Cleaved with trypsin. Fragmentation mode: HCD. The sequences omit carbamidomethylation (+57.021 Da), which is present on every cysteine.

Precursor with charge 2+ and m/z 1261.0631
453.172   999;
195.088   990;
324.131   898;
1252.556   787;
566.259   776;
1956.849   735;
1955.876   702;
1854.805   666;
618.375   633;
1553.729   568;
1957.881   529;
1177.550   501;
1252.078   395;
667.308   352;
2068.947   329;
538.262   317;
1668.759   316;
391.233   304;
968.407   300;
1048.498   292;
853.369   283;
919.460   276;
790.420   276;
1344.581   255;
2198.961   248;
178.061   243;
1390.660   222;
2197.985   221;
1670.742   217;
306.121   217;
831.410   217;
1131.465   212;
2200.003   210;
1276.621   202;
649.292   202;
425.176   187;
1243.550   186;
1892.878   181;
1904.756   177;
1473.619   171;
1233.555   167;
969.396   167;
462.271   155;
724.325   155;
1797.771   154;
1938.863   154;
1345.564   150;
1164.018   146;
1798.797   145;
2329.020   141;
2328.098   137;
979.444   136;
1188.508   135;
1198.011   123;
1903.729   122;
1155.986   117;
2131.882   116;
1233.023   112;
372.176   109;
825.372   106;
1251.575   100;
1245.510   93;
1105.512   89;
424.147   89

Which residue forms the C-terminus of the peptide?
K, that is, lysine.

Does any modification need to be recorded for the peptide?
Modifications to report: none.

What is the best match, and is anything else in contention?
GHEELTGEDYNVEEEGDRAPFK
Estimated confidence: very high, 99%

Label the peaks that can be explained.
195.088 b2, 306.121 b3-H2O, 324.131 b3, 372.176 EEL internal, 391.233 y3, 425.176 a4, 453.172 b4, 462.271 y4, 538.262 a5, 566.259 b5, 618.375 y5, 649.292 b6-H2O, 667.308 b6, 724.325 b7, 790.420 y7, 825.372 a8, 853.369 b8, 919.460 y8, 968.407 b9, 1048.498 y9, 1131.465 b10, 1164.018 y20++, 1177.550 y10, 1245.510 b11, 1252.078 p-H2O++, 1252.556 p-NH3++, 1276.621 y11, 1344.581 b12, 1390.660 y12, 1473.619 b13, 1553.729 y13, 1668.759 y14, 1797.771 y15, 1854.805 y16, 1903.729 b17, 1938.863 y17-NH3, 1955.876 y17, 2068.947 y18, 2197.985 y19